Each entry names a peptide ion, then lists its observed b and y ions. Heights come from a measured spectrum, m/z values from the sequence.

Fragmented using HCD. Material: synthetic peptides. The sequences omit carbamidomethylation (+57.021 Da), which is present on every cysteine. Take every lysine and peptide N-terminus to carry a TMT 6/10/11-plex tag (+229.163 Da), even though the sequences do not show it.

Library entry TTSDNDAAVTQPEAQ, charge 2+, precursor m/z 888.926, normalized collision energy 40
    147.076 70 (y_1)
    218.114 80 (y_2)
    331.218 150 (b_1)
    432.266 150 (b_2)
    444.209 160 (y_4)
    519.298 150 (b_3)
    634.325 460 (b_4)
    748.367 120 (b_5)
    863.394 999 (b_6)
    934.432 579 (b_7)
    1005.469 679 (b_8)
    1104.537 130 (b_9)
    1205.585 30 (b_10)

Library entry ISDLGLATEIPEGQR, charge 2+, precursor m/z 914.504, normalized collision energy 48
    175.119 559 (y_1)
    303.178 70 (y_2)
    343.254 360 (b_1)
    360.199 490 (y_3)
    430.286 170 (b_2)
    489.242 30 (y_4)
    545.313 999 (b_3)
    557.299 30 (y_10++)
    586.294 250 (y_5)
    658.397 150 (b_4)
    699.378 170 (y_6)
    715.419 589 (b_5)
    828.503 180 (b_6)
    899.540 100 (b_7)
    929.469 20 (y_8)
    1129.630 10 (b_9)
    1170.611 10 (y_11)
    1283.695 50 (y_12)
    1485.754 10 (y_14)

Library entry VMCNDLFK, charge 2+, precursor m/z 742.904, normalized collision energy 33
    329.239 999 (b_1)
    376.276 699 (y_1)
    460.279 380 (b_2)
    523.344 410 (y_2)
    620.310 160 (b_3)
    636.428 819 (y_3)
    751.455 150 (y_4)
    849.380 779 (b_5)
    865.498 150 (y_5)
    962.464 220 (b_6)
    1025.529 200 (y_6)
    1109.532 160 (b_7)
    1156.569 410 (y_7)

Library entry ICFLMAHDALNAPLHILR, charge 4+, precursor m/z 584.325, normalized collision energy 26
    175.119 90 (y_1)
    269.677 420 (y_4++)
    374.745 500 (y_6++)
    401.287 190 (y_3)
    410.264 140 (y_7++)
    457.261 390 (y_12+++)
    503.285 110 (b_2)
    523.827 80 (y_9++)
    538.346 440 (y_4)
    551.791 90 (b_7++)
    559.346 180 (y_10++)
    609.304 270 (b_8++)
    616.859 240 (y_11++)
    644.823 170 (b_9++)
    645.337 410 (b_15+++)
    650.353 240 (b_3)
    685.389 460 (y_12++)
    701.365 290 (b_10++)
    720.907 170 (y_13++)
    748.483 400 (y_6)
    758.386 739 (b_11++)
    763.437 240 (b_4)
    786.427 230 (y_14++)
    793.905 999 (b_12++)
    894.478 240 (b_5)
    898.973 170 (b_14++)
    965.515 150 (b_6)

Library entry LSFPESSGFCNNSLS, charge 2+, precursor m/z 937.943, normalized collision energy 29
    219.134 50 (y_2)
    306.166 20 (y_3)
    343.254 170 (b_1)
    420.209 20 (y_4)
    430.286 250 (b_2)
    534.252 20 (y_5)
    577.355 999 (b_3)
    674.407 20 (b_4)
    694.282 40 (y_6)
    803.450 579 (b_5)
    841.351 20 (y_7)
    890.482 360 (b_6)
    977.514 280 (b_7)
    985.404 10 (y_9)
    1034.536 310 (b_8)
    1072.436 20 (y_10)
    1181.604 639 (b_9)
    1298.532 100 (y_12)
    1341.635 250 (b_10)
    1445.600 10 (y_13)
    1455.678 110 (b_11)
    1569.720 50 (b_12)
    1656.753 20 (b_13)

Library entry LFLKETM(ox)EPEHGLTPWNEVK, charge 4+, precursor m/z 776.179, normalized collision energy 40
    343.254 240 (b_1)
    376.276 999 (y_1)
    452.758 10 (y_5++)
    475.344 679 (y_2)
    480.836 200 (b_4++)
    490.323 150 (b_2)
    501.285 100 (y_6++)
    545.357 220 (b_5++)
    551.808 20 (y_7++)
    595.881 260 (b_6++)
    603.407 90 (b_3)
    604.387 440 (y_3)
    608.350 340 (y_8++)
    610.667 220 (b_11+++)
    629.674 290 (b_12+++)
    667.369 30 (b_13+++)
    669.399 130 (b_7++)
    705.391 20 (y_10++)
    718.430 779 (y_4)
    733.920 400 (b_8++)
    782.446 60 (b_9++)
    846.968 420 (b_10++)
    904.509 270 (y_5)
    915.497 90 (b_11++)
    944.008 60 (b_12++)
    960.665 40 (b_4)
    1000.550 30 (b_13++)
    1001.562 609 (y_6)
    1089.707 40 (b_5)
    1102.609 80 (y_7)
    1190.755 30 (b_6)
    1215.693 10 (y_8)
    1272.715 40 (y_9)
    1466.833 10 (b_8)

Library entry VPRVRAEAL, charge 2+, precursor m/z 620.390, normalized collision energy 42
    132.102 140 (y_1)
    203.139 130 (y_2)
    329.239 999 (b_1)
    419.285 180 (b_5++)
    454.803 90 (b_6++)
    456.275 180 (y_8++)
    519.325 350 (b_7++)
    554.843 80 (b_8++)
    559.320 60 (y_5)
    582.393 30 (b_3)
    658.388 120 (y_6)
    681.461 60 (b_4)
    911.542 270 (y_8)
    1037.642 30 (b_7)

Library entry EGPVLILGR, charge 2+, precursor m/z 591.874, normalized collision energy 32
    175.119 500 (y_1)
    232.140 100 (y_2)
    345.224 100 (y_3)
    359.213 599 (b_1)
    416.234 210 (b_2)
    458.309 80 (y_4)
    513.287 20 (b_3)
    571.393 90 (y_5)
    612.355 410 (b_4)
    670.461 30 (y_6)
    725.440 999 (b_5)
    767.514 210 (y_7)
    824.535 779 (y_8)
    838.524 789 (b_6)
    951.608 280 (b_7)
    1008.629 260 (b_8)

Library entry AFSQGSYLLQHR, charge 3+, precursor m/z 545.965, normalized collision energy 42
    156.593 20 (y_2++)
    175.119 789 (y_1)
    277.164 60 (y_4++)
    301.207 599 (b_1)
    312.178 340 (y_2)
    333.706 40 (y_5++)
    440.236 509 (y_3)
    448.276 839 (b_2)
    535.308 609 (b_3)
    553.320 999 (y_4)
    663.366 240 (b_4)
    666.405 569 (y_5)
    720.388 390 (b_5)
    807.420 370 (b_6)
    829.468 210 (y_6)
    916.500 70 (y_7)
    970.483 100 (b_7)
    973.521 110 (y_8)
    1083.567 20 (b_8)

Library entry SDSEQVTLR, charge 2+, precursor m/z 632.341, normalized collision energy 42
    175.119 999 (y_1)
    288.203 100 (y_2)
    317.202 120 (b_1)
    389.251 90 (y_3)
    432.229 440 (b_2)
    488.319 60 (y_4)
    519.261 230 (b_3)
    616.378 190 (y_5)
    648.304 579 (b_4)
    745.420 40 (y_6)
    776.362 719 (b_5)
    832.452 440 (y_7)
    875.431 230 (b_6)
    947.479 70 (y_8)
    976.478 100 (b_7)
    1089.562 70 (b_8)

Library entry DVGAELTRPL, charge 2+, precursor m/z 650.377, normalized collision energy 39
    229.155 999 (y_2)
    345.197 989 (b_1)
    385.256 70 (y_3)
    444.266 210 (b_2)
    486.303 100 (y_4)
    501.287 240 (b_3)
    536.303 509 (b_8++)
    572.324 380 (b_4)
    584.830 50 (b_9++)
    599.388 190 (y_5)
    701.367 759 (b_5)
    728.430 50 (y_6)
    799.467 30 (y_7)
    814.451 220 (b_6)
    856.489 160 (y_8)
    915.498 100 (b_7)
    955.557 370 (y_9)
    1071.600 30 (b_8)

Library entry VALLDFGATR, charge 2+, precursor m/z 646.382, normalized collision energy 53
    175.119 999 (y_1)
    276.167 120 (y_2)
    329.239 809 (b_1)
    347.204 50 (y_3)
    400.276 789 (b_2)
    404.225 80 (y_4)
    513.360 420 (b_3)
    551.294 390 (y_5)
    626.444 80 (b_4)
    666.321 20 (y_6)
    741.471 310 (b_5)
    945.561 10 (b_7)
    963.526 10 (y_9)

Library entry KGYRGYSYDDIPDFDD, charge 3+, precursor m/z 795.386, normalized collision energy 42
    134.045 100 (y_1)
    249.072 270 (y_2)
    294.218 20 (b_1++)
    322.728 20 (b_2++)
    396.140 50 (y_3)
    404.260 20 (b_3++)
    482.311 80 (b_4++)
    510.821 20 (b_5++)
    587.428 70 (b_1)
    592.353 50 (b_6++)
    608.220 70 (y_5)
    635.869 70 (b_7++)
    644.450 20 (b_2)
    717.401 70 (b_8++)
    774.914 509 (b_9++)
    807.513 30 (b_3)
    832.428 999 (b_10++)
    995.010 20 (b_13++)